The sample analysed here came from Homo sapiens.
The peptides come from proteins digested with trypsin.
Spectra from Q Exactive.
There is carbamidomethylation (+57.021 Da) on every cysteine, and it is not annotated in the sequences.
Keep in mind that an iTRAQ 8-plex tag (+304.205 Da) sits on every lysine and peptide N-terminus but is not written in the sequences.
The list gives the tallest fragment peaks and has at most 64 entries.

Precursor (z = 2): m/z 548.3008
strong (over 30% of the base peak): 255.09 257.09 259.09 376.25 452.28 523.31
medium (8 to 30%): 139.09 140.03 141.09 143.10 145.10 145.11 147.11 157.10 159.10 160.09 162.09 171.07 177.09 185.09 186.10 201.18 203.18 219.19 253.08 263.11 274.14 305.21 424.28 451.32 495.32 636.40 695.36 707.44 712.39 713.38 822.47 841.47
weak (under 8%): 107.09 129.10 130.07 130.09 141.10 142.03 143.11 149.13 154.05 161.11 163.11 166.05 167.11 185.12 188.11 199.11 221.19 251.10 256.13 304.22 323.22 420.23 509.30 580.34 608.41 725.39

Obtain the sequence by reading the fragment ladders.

Neutral precursor mass: 1094.587 Da, from m/z 548.3008 at charge 2+.

Series: b; read from: N-terminus; start: a proton (1.007):
b1 376.25: +375.24 = A with the terminal +304.21
b2 523.31: +147.06 = F
b3 636.40: +113.09 = L/I
b4 707.44: +71.04 = A
b5 822.47: +115.03 = D
The whole peptide (MH+ - H2O) lies 255.11 above the last b ion, matching an unread stretch

From these steps alone: AFLAD[255.11 Da]. Mass does not tell L from I, so L stands for either.

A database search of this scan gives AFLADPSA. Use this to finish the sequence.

255.11: PSA, 255.122 by calculation
The peptide's calculated mass is 1094.591 Da.

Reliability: 98%
Explained peaks: y(2) 177.09, y(3) 274.14, b(1) 376.25, b(2) 523.31, b(3) 636.40, b(4) 707.44, b(5) 822.47, y(3)-H2O 256.13, a(2) 495.32, a(3) 608.41